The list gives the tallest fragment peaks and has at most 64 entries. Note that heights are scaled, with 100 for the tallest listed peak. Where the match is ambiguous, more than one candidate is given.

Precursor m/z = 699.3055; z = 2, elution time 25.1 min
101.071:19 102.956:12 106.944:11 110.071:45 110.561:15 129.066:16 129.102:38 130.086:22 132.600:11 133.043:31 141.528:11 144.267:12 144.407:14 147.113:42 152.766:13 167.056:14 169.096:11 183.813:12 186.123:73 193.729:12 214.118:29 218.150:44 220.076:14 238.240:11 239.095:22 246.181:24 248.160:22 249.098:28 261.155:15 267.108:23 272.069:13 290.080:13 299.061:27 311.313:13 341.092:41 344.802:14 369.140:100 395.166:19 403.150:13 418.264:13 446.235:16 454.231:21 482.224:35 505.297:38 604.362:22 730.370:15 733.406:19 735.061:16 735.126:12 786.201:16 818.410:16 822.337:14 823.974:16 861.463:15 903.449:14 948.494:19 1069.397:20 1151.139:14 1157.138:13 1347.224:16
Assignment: EC[Carbamidomethyl]C[Carbamidomethyl]SQEVSAVTK
Posterior probability: 0.99
Lower-ranked matches: none in contention
Modifications: carbamidomethylation on C2 and carbamidomethylation on C3 | Calculated monoisotopic mass: 1396.5963 Da | Backbone bonds with an ion: 9 of 11 | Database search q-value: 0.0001 | Organism: Sparus aurata | Measured neutral mass: 1396.596 Da | Order not shown by the fragments: E1-C2, A9-V10
Fragment matches: immonium Q (101.071), y1-H2O+ (129.102), y1-NH3+ (130.086), immonium C(cam) (133.043), y1+ (147.113), y2+ (248.160), b2-H2O+ (272.069), b2+ (290.080), y4+ (418.264), y5+ (505.297), y6+ (604.362), y7+ (733.406), y8+ (861.463), y9+ (948.494)

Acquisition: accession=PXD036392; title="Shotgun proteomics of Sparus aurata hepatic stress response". Sample: Sparus aurata. Sample conditions: material: liver; trial: net handling; time: 45 days. The proteins had been digested by trypsin. Which instrument? Q Exactive.